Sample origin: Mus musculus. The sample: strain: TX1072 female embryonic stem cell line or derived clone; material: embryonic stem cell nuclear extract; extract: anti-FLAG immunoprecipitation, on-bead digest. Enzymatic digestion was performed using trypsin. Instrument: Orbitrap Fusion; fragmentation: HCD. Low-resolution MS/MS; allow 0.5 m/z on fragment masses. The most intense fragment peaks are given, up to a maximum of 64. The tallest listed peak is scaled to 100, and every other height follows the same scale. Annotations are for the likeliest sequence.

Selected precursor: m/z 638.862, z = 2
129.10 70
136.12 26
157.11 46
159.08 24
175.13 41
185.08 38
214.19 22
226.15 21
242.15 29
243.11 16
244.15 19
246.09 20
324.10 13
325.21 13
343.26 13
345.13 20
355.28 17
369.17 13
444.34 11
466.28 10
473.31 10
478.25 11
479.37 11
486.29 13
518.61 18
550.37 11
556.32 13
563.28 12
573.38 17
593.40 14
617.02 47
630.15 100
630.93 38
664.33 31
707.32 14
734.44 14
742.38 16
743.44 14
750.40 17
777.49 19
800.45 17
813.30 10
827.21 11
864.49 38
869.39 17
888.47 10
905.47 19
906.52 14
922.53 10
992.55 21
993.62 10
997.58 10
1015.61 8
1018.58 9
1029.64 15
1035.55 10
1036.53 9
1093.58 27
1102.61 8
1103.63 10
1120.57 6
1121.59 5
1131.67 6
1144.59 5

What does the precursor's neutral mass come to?
Computed: 1275.709 Da. Method: (m/z − 1.00728) × 2.

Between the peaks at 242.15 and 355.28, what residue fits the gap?
The match is leucine or isoleucine (L/I): gap 113.13, residue mass 113.08.

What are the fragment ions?
175.13 y1 +R, 444.34 y3 +LR, 573.38 y4 +E, 922.53 y6 +YW, 1035.55 y7 +L, 242.15 b2 +QL, 355.28 b3 +L, 1102.61 b8, 157.11 y1-H2O, 556.32 y4-NH3, 742.38 y5-NH3, 905.47 y6-NH3, 1018.58 y7-NH3, 1131.67 y8-NH3, 214.19 a2, 630.15 precursor-H2O++, 136.12 immonium Y, 159.08 immonium W, 906.52 y6-NH3 M+1

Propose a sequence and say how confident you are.
1) QLLYWELRR (firm, 98%)